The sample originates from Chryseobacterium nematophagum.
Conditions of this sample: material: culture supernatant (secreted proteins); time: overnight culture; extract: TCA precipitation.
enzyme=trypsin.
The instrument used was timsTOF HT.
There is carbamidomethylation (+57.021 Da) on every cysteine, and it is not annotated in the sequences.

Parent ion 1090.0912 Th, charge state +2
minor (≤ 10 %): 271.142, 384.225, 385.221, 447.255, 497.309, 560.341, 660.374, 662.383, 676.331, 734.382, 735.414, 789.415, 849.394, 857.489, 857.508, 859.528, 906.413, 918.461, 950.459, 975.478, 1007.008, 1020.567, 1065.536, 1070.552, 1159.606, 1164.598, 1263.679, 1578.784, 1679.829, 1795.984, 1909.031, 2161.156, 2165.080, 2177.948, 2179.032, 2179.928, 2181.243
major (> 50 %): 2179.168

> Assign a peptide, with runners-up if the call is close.
AAQILYEEGIAYPSLLGDKK
Confidence: 99%
Not ruled out: none

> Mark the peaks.
271.142 b3
384.225 b4
447.255 y4
497.309 b5
560.341 y5
660.374 b6
789.415 b7
857.508 y8
918.461 b8
975.478 b9
1020.567 y9
1070.552 b10-H2O
1159.606 b11
1909.031 y17
2179.168 prec

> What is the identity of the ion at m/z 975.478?
Assignment for m/z 975.478: b9, i.e. the first 9 residues (AAQILYEEG), charge 1+.